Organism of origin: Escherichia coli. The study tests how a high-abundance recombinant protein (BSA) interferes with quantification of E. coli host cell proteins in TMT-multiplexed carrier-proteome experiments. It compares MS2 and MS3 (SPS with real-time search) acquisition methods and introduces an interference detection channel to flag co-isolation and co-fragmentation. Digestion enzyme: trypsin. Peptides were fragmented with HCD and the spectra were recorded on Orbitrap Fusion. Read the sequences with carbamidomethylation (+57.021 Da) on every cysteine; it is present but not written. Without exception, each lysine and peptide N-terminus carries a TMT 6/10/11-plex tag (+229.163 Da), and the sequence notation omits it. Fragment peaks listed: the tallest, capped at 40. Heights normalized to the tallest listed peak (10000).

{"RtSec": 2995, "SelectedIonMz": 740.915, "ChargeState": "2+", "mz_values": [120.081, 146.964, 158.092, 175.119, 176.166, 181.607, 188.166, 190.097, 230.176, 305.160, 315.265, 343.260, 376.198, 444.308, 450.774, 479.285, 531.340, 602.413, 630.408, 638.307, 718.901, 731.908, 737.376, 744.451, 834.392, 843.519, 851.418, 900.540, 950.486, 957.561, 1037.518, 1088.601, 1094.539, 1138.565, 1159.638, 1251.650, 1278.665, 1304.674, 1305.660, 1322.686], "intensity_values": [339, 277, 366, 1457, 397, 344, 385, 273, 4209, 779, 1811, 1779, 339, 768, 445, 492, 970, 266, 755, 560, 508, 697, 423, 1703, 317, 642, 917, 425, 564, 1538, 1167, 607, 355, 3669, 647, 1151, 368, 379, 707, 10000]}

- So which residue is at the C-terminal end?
  Arginine (R).

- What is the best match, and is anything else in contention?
  - ITSVNVGGMAFR [99%]

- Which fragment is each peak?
  F immonium (120.081), y1-NH3 (158.092), y1 (175.119), y2-NH3 (305.160), a1 (315.265), b1 (343.260), y3-NH3 (376.198), b2 (444.308), b3 (531.340), a4 (602.413), b4 (630.408), y6 (638.307), parent-H2O^2+ (731.908), y7 (737.376), b5 (744.451), y8-NH3 (834.392), b6 (843.519), y8 (851.418), b7 (900.540), y9 (950.486), b8 (957.561), y10 (1037.518), b9 (1088.601), y11 (1138.565), b10 (1159.638)

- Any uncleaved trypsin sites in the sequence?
  Count: 0.